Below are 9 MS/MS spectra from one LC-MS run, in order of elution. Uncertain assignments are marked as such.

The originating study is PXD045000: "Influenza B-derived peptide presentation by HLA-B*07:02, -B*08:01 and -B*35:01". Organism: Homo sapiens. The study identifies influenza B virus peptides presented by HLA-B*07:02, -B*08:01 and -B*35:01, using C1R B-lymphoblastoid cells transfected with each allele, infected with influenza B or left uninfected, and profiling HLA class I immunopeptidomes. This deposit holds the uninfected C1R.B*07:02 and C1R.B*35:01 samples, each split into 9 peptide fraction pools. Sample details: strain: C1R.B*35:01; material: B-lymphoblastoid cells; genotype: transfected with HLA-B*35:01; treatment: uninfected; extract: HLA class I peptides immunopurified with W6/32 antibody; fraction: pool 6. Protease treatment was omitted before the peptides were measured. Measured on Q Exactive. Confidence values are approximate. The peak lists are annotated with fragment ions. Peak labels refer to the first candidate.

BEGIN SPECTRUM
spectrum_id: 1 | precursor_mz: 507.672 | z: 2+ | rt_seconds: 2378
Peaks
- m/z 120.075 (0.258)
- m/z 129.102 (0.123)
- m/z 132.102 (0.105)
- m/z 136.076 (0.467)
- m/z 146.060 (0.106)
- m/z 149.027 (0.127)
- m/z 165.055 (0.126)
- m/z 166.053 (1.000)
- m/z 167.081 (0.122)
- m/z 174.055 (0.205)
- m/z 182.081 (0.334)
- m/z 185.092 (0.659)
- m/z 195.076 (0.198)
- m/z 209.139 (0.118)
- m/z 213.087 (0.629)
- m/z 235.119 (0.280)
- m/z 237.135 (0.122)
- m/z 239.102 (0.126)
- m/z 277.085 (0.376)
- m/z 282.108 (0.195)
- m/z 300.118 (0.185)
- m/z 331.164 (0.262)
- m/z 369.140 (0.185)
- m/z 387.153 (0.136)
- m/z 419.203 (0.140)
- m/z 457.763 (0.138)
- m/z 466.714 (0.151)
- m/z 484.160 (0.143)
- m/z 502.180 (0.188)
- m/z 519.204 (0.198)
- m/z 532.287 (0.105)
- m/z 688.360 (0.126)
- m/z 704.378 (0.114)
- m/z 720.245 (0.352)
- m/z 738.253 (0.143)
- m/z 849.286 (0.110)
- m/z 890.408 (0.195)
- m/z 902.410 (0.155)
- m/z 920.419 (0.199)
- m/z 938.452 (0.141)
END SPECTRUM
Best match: none found

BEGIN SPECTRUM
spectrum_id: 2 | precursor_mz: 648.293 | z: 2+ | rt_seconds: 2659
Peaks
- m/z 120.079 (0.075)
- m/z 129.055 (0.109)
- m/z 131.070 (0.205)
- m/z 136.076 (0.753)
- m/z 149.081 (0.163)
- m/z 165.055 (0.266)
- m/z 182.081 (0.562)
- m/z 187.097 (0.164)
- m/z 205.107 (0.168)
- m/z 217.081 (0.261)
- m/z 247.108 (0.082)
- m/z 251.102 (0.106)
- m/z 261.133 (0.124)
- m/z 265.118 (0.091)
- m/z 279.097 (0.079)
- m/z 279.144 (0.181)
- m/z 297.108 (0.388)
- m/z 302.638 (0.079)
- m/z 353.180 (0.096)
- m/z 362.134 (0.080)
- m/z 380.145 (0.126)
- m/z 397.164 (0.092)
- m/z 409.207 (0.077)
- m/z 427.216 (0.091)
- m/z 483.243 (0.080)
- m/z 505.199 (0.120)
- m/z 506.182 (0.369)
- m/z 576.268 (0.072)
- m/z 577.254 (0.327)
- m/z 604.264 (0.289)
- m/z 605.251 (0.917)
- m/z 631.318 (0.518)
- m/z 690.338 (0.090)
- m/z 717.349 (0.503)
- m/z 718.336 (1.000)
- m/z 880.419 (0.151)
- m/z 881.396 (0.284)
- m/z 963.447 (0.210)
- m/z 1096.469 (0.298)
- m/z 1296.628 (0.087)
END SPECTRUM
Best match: no peptide assigned

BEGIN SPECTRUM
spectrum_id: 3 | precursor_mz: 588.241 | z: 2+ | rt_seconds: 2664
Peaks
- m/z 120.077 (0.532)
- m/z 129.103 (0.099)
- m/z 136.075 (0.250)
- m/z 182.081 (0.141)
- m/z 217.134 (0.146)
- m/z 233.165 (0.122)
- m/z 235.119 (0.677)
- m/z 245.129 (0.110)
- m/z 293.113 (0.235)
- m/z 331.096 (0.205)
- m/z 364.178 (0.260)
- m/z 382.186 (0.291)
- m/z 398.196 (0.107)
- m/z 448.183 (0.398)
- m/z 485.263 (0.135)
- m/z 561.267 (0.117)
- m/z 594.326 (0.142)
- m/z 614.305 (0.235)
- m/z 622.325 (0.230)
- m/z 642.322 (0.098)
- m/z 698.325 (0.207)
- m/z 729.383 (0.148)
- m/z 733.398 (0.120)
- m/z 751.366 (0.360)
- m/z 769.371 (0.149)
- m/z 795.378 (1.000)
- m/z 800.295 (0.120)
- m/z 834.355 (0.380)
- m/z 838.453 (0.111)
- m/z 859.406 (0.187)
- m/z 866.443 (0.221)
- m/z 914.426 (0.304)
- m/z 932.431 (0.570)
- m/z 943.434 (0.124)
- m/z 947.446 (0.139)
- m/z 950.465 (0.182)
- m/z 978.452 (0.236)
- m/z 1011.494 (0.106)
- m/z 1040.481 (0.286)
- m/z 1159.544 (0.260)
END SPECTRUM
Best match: unidentified
Several fragments fit a peptide of similar m/z: FPHPHIHEY, charge 2, m/z 588.79; its peaks: y1 (182.081) | b2 (245.129) | b3 (382.186) | y3 (448.183) | y4 (561.267) | y5 (698.325) | b6 (729.383) | y6 (795.378) | b7 (866.443) | y7 (932.431)

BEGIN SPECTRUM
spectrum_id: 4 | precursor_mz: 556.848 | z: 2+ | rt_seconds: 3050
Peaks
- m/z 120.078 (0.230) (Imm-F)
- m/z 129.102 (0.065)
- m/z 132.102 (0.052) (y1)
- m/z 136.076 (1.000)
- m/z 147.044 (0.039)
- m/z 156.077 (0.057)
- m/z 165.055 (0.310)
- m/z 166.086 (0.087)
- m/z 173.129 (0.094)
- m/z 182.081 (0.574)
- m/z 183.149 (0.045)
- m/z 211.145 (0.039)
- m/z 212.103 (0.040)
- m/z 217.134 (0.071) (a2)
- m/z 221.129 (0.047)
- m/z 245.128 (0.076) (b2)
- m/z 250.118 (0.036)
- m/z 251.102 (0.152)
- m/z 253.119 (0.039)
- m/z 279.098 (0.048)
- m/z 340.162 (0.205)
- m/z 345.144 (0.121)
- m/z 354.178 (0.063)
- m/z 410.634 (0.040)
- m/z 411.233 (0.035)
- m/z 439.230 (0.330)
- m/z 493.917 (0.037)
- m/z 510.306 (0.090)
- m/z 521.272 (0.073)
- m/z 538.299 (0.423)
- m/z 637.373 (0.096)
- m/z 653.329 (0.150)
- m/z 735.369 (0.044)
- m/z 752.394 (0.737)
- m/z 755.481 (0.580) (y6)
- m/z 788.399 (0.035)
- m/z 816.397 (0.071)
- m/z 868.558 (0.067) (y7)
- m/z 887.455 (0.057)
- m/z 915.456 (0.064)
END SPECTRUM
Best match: FPLPLKERL
Chance of being right: 25%

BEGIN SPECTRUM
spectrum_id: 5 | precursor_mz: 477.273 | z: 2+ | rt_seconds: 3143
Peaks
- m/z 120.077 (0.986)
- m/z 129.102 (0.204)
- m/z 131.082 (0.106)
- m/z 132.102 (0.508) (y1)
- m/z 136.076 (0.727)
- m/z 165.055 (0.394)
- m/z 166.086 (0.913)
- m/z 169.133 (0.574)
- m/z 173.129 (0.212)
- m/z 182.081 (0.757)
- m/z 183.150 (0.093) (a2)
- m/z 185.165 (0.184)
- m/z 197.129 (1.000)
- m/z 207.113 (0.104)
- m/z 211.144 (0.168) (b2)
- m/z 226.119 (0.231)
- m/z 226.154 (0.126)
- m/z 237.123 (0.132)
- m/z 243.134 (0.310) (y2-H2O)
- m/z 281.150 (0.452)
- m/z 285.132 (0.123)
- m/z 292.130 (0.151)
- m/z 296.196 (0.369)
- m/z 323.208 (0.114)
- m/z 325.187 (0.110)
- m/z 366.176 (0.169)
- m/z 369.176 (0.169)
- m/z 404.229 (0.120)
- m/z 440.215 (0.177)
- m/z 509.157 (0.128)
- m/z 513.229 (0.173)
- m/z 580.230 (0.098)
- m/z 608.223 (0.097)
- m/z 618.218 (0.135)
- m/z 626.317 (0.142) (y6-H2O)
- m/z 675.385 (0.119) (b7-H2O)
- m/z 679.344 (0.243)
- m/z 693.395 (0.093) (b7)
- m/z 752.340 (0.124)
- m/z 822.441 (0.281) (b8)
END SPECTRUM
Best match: IPVPQGTEL
Chance of being right: 80%

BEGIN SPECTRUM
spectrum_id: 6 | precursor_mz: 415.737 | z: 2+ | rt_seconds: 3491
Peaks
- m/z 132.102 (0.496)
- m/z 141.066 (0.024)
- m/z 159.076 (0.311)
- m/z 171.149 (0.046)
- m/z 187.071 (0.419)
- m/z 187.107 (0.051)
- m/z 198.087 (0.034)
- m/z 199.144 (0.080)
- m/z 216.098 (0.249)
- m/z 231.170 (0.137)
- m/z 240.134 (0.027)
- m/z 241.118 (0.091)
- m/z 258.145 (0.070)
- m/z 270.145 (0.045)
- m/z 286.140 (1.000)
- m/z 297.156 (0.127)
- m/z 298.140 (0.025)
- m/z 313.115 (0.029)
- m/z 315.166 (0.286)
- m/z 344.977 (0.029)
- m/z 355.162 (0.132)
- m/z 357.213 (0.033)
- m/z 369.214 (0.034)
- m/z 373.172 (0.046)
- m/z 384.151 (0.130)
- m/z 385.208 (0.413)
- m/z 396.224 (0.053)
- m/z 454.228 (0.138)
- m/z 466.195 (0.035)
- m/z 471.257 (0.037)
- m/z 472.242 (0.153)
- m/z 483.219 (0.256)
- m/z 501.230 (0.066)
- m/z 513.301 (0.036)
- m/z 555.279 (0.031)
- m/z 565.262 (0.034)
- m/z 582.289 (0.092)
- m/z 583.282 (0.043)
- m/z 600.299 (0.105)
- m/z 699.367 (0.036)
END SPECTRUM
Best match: no peptide assigned

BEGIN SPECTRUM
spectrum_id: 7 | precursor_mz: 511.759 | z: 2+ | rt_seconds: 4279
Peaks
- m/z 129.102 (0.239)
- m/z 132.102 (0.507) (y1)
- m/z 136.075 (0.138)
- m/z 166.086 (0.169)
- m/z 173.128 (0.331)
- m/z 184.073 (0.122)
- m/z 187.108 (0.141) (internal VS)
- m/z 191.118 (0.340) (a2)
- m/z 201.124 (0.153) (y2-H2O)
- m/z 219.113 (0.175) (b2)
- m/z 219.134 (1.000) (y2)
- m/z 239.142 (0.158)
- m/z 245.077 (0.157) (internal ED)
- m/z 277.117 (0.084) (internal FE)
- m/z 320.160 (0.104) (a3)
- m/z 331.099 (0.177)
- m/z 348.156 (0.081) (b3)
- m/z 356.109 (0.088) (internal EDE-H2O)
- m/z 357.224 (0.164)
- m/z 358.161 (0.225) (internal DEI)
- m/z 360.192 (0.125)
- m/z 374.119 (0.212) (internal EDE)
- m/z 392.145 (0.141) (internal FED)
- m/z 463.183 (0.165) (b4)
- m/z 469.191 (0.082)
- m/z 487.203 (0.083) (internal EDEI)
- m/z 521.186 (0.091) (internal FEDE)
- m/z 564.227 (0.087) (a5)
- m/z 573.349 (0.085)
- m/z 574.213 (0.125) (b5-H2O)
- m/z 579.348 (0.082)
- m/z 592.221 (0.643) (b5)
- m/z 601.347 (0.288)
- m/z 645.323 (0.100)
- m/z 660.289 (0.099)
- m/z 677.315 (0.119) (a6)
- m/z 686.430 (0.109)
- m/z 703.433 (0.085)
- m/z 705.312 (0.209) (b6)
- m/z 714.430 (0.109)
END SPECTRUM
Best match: AFEDEIVSL
Chance of being right: 99%
Taxon: Homo sapiens

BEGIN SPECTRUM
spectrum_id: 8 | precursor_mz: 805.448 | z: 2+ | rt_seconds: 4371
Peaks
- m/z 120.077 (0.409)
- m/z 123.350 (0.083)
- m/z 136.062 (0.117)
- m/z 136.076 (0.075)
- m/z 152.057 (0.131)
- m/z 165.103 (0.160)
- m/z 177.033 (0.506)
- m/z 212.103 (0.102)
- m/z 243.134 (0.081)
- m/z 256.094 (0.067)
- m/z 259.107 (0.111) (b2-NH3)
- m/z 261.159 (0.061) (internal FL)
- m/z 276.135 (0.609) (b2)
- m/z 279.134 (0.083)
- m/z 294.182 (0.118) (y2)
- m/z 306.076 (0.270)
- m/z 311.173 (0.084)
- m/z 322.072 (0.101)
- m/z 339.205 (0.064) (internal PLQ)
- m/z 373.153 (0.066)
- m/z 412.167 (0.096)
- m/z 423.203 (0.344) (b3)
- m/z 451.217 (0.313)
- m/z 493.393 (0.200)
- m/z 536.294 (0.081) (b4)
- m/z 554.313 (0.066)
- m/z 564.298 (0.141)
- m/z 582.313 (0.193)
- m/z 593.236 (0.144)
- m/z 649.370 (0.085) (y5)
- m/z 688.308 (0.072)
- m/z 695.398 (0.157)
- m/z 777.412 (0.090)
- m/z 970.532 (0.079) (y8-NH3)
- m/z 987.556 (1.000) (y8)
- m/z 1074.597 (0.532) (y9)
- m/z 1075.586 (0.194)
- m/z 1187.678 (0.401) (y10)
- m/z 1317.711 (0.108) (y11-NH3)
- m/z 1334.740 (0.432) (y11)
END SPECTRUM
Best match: FQFLSPLQQNLFK
Chance of being right: 99%
Taxon: Homo sapiens

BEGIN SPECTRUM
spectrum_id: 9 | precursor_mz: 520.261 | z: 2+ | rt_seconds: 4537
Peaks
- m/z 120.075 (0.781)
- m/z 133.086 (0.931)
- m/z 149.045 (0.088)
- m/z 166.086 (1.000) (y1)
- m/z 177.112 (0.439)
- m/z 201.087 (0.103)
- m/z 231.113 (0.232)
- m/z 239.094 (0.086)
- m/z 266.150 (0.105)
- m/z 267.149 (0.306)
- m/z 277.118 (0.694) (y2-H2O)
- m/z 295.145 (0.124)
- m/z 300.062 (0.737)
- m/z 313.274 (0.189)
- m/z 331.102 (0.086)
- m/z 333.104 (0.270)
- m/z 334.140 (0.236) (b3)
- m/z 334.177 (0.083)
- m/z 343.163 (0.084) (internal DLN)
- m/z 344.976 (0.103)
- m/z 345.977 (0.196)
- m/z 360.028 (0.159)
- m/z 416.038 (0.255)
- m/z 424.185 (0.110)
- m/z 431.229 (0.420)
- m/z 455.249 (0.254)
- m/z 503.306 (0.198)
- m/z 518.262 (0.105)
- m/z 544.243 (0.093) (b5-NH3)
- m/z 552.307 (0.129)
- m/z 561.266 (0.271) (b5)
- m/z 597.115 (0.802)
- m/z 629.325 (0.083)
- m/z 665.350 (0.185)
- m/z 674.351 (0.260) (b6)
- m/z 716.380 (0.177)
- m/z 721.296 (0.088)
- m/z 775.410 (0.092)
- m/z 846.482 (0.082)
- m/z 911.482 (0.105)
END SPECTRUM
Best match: FADLNLAEF
Chance of being right: 90%